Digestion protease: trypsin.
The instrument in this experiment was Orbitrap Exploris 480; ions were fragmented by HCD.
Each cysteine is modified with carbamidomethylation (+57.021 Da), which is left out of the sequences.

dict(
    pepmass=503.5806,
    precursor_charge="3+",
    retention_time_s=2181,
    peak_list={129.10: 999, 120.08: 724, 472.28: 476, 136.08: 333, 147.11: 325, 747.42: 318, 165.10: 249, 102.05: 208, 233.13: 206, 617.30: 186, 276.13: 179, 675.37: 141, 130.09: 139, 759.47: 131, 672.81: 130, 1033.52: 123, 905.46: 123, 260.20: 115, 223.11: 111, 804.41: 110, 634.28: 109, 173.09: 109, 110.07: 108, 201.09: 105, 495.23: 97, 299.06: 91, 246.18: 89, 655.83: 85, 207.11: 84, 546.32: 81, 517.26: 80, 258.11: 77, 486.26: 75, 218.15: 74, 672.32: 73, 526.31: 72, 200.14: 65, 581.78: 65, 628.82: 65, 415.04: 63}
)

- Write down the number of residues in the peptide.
  Its length is 14 residues.

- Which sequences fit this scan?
  FQAEGATEEEAKAK
Chance of being right: 99%

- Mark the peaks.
  imm. E at 102.05, imm. F at 120.08, y1-H2O at 129.10, y1-NH3 at 130.09, y1 at 147.11, y2-H2O at 200.14, y2 at 218.15, internal AEG at 258.11, b2 at 276.13, y10++ at 517.26, y5 at 546.32, y11++ at 581.78, y12++ at 617.30, y13-H2O++ at 672.32, y6 at 675.37, y7 at 804.41, y8 at 905.46, y10 at 1033.52

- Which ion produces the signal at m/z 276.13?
  Assignment for m/z 276.13: b2, i.e. the first 2 residues (FQ), charge 1+.

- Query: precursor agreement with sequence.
  The deviation from the calculated m/z of 503.5791 is +3.0 ppm.

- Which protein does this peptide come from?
  Arginine--tRNA ligase (argS, A0A4Q5HIX3, Bacteroides intestinalis), residues 218 to 231.